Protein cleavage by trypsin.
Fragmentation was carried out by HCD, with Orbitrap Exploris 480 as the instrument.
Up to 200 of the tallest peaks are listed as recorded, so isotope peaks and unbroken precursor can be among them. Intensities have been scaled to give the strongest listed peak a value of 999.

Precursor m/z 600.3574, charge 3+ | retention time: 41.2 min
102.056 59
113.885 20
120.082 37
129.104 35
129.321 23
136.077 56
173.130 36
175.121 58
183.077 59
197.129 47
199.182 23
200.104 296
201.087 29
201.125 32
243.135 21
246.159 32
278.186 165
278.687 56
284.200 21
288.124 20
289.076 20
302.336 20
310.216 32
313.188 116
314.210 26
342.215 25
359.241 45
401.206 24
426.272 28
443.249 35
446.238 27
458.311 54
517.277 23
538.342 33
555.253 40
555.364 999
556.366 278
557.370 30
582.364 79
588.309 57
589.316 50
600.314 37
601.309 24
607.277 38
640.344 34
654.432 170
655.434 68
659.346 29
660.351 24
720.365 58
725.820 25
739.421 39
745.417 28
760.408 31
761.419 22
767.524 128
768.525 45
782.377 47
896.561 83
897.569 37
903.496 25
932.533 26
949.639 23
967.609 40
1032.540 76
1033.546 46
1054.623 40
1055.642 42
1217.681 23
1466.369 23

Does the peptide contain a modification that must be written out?
No reportable modification.

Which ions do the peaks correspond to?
[(175.121, "y(1) +R"), (246.159, "y(2) +A"), (359.241, "y(3) +I"), (458.311, "y(4) +V"), (555.364, "y(5) +P"), (278.186, "y(5)(2+)"), (654.432, "y(6) +V"), (767.524, "y(7) +L"), (896.561, "y(8) +E"), (1054.623, "y(10) +SA"), (200.104, "b(2) +AQ"), (313.188, "b(3) +I"), (426.272, "b(4) +I"), (582.364, "b(6) +GV"), (903.496, "b(9) +YSA"), (1032.540, "b(10) +E"), (342.215, "y(3)-NH3"), (538.342, "y(5)-NH3"), (183.077, "b(2)-NH3"), (197.129, "int VP"), (201.087, "int AE"), (243.135, "int EL"), (284.200, "int IIG"), (310.216, "int LVP"), (401.206, "int SAEL"), (102.056, "imm. E"), (136.077, "imm. Y"), (278.687, "y(5)(2+) M+1"), (556.366, "y(5) M+1"), (557.370, "y(5) M+2"), (655.434, "y(6) M+1"), (768.525, "y(7) M+1"), (897.569, "y(8) M+1"), (1033.546, "b(10) M+1")]

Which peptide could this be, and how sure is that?
- AQIIGVYSAELVPVIAR, 99%

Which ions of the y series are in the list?
y1, y2, y3, y4, y5, y6, y7, y8 and y10.

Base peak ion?
m/z 555.364 is identified as y(5), representing the last 5 residues (PVIAR), charge 1+.

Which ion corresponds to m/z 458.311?
Peak at m/z 458.311, assigned y(4): the last 4 residues (VIAR), charge 1+.

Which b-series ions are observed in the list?
b2, b3, b4, b6, b9 and b10.